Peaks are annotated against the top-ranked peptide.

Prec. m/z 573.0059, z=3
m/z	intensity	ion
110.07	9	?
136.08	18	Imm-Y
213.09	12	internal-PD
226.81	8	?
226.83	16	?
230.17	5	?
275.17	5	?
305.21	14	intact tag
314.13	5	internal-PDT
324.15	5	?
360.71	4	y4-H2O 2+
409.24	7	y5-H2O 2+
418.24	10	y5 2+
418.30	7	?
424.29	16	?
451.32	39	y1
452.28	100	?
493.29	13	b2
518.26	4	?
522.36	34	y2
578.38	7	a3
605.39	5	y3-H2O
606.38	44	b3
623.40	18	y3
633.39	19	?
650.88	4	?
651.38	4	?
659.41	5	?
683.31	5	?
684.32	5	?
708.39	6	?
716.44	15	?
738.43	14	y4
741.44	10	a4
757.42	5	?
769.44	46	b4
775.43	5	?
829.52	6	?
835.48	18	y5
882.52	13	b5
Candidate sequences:
1) (+304.21)-STLYLPDTAK(+304.21), 99%
Monoisotopic mass: 1715.9955 Da
Precursor mass error: +0.2 ppm
Bonds covered: 8 of 9
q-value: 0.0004
Residues the ladder does not order: S1-T2

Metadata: The protein sample was treated with trypsin for digestion. The instrument used was Orbitrap Fusion Lumos.